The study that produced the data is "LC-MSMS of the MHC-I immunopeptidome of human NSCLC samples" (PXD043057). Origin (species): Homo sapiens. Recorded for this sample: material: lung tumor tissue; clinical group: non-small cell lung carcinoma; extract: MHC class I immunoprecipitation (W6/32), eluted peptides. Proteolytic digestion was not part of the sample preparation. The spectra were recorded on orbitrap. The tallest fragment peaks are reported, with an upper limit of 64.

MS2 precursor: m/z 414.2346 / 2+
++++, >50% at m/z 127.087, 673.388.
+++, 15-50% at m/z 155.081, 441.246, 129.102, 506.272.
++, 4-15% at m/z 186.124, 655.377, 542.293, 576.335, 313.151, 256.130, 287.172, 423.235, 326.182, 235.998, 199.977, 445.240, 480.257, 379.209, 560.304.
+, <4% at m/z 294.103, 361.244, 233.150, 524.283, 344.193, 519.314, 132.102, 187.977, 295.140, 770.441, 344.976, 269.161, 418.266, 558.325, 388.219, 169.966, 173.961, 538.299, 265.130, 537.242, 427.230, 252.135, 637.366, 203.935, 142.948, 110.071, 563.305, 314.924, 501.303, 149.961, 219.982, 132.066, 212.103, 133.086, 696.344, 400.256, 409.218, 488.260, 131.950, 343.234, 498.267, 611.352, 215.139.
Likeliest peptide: GPPGTGKTI
Est. probability: 60%
Also possible: GPPGTGKTL (40%)
Precursor neutral mass: 826.455 Da
Peaks accounted for for the first candidate: 127.087 a2, 132.102 y1, 155.081 b2, 186.124 int(GK), 215.139 y2-H2O, 233.150 y2, 252.135 b3, 256.130 int(PGT), 269.161 int(TGK-H2O), 287.172 int(TGK), 313.151 int(PGTG), 343.234 y3-H2O, 344.193 int(GTGK), 361.244 y3, 388.219 int(TGKT), 400.256 y4-H2O, 418.266 y4, 441.246 int(PGTGK), 501.303 y5-H2O, 519.314 y5, 538.299 int(PPGTGK), 542.293 int(PGTGKT), 558.325 y6-H2O, 576.335 y6, 655.377 y7-H2O, 673.388 y7, 770.441 y8